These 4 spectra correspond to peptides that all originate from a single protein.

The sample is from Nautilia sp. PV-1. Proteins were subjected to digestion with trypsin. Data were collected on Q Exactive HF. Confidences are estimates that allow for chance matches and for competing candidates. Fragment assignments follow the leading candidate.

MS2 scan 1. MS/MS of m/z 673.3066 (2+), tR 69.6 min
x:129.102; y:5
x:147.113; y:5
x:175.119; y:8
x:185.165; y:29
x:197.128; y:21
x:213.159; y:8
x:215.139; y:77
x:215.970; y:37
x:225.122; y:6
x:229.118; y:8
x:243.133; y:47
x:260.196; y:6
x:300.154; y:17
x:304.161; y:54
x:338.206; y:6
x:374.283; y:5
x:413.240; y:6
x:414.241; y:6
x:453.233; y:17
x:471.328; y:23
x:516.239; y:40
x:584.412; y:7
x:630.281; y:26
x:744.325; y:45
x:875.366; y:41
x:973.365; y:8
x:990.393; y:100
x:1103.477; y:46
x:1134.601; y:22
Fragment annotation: y1+ (175.119); a2+ (215.139); b2-H2O+ (225.122); internal ID (229.118); b2+ (243.133); y2+ (304.161); b3-H2O+ (338.206); b4-H2O+ (453.233); y4+ (516.239); y5+ (630.281); y6+ (744.325); y7+ (875.366); y8-NH3+ (973.365); y8+ (990.393); y9+ (1103.477)
Top hit: ELIDMNNPDER (0.99)

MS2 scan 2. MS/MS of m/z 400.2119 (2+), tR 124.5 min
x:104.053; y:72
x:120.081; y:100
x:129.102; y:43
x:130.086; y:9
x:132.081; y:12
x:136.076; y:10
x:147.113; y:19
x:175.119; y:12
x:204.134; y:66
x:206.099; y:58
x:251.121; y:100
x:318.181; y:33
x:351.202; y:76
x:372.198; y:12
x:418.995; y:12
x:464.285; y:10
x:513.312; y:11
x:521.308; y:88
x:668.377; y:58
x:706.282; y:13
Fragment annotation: M immonium (104.053); F immonium (120.081); y1-H2O+ (129.102); y1-NH3+ (130.086); y1+ (147.113); y2+ (204.134); a2+ (251.121); internal FGL (318.181); y3+ (351.202); y4+ (464.285); y5+ (521.308); y6+ (668.377)
Top hit: MFGLFGK (0.99)

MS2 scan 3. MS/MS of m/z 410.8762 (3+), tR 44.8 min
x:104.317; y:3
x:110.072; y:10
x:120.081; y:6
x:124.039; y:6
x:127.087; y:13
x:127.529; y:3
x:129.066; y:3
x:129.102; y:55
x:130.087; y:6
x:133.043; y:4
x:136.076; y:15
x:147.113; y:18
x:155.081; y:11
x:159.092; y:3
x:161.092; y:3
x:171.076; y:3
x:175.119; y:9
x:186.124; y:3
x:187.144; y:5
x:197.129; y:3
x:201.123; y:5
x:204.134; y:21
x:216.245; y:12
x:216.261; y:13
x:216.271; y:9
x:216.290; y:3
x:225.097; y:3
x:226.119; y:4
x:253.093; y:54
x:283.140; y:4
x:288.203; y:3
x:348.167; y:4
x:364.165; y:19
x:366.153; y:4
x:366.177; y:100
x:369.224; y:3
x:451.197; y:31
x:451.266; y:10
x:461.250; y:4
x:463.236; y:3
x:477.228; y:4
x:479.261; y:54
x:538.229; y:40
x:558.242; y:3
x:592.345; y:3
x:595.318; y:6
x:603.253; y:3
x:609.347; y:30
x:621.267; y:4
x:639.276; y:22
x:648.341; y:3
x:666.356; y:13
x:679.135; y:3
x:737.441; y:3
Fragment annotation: H immonium (110.072); y1-H2O+ (129.102); y1-NH3+ (130.087); C(cam) immonium (133.043); y1+ (147.113); y2-H2O+ (186.124); y2+ (204.134); a2+ (225.097); b2+ (253.093); b3-H2O+ (348.167); y3+ (364.165); b3+ (366.177); y4+ (451.197); a4+ (451.266); b4-H2O+ (461.250); b4+ (479.261); y5+ (538.229); b5+ (592.345); y6-H2O+ (621.267); y6+ (639.276)
Top hit: DHIIITSSC[Carbamidomethyl]GK (0.99)

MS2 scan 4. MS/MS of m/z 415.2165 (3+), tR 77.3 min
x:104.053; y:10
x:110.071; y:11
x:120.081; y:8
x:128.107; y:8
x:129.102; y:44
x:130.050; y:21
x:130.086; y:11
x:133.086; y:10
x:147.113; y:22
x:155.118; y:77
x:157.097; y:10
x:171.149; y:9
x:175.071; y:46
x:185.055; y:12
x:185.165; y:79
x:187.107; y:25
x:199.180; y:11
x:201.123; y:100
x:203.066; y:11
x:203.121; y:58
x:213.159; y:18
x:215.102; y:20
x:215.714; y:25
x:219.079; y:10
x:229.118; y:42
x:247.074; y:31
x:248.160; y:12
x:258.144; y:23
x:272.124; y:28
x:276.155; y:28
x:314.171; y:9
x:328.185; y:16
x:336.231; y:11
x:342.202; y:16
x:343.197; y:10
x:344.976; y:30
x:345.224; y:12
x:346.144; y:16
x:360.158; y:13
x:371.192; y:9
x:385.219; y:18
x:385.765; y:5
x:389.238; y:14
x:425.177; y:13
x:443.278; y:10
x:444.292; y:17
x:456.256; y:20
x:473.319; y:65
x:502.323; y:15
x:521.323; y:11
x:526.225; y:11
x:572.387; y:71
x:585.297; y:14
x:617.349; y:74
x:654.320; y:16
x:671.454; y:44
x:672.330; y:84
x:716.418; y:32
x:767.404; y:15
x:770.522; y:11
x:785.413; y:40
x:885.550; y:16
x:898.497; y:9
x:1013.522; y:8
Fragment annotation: M immonium (104.053); H immonium (110.071); y1-H2O+ (129.102); y1-NH3+ (130.086); y1+ (147.113); a2+ (203.121); y2+ (248.160); internal DLL (342.202); b3+ (346.144); internal MDL (360.158); y3+ (385.219); internal SEAH (425.177); y4+ (456.256); y5+ (585.297); y6-H2O+ (654.320); y6+ (672.330); y7-H2O+ (767.404); y7+ (785.413); y8+ (898.497); y9+ (1013.522)
Top hit: VMDLLSEAHTK (0.99)

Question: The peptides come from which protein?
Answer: Hydroxylamine reductase (hcp, B9LA15, Nautilia profundicola).

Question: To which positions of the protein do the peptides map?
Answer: MFGLFGK (1-7), ELIDMNNPDER (72-82), VMDLLSEAHTK (124-134), DHIIITSSCGK (344-354).

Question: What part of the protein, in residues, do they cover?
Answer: Coverage = 40/473 residues = 8%.